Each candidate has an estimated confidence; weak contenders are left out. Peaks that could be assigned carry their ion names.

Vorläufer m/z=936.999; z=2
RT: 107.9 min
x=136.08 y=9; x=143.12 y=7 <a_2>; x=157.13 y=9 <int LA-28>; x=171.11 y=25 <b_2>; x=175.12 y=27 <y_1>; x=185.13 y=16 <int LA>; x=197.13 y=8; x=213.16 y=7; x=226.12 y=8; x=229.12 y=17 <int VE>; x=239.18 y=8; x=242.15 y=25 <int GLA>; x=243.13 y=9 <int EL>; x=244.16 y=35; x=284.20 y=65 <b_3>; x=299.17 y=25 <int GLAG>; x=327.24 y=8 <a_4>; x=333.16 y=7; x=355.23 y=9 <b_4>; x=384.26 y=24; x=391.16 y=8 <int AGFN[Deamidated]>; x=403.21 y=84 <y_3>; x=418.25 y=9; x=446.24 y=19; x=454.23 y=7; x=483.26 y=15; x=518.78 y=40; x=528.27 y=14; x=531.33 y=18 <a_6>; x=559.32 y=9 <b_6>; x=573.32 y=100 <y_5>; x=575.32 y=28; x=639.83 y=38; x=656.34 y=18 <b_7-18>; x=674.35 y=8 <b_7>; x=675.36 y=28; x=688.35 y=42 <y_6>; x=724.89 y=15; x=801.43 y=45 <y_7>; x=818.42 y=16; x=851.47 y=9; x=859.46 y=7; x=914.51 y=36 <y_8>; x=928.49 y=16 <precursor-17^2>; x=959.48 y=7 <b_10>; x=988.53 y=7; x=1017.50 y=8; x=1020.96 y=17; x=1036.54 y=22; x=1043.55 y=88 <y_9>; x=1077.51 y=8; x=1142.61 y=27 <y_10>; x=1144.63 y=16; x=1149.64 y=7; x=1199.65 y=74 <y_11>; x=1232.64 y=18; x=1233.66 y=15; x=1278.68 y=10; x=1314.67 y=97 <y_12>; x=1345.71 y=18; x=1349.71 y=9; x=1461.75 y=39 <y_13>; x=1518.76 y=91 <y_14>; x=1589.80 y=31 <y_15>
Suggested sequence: LGLAGFN[Deamidated]GVELLDGLPMR
Certainty: 0.99
Molecular formula: C84H137N21O25S
Matched intensity: 68%
Bond coverage: 14 of 17
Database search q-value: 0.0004
Protein match: Periplasmic binding protein/LacI transcriptional regulator (Pden_1978, A1B3H6)
Organism: Paracoccus denitrificans
Measured neutral mass: 1871.983 Da
Residues the ladder does not order: L1-G2, G14-L15, P16-M17

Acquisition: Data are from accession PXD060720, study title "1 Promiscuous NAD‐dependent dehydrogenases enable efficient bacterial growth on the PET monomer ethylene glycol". Taxon: Paracoccus denitrificans SD1. Experimental condition: material: cells. Enzyme used for proteolysis: trypsin. These are HCD spectra acquired on Orbitrap Exploris 480.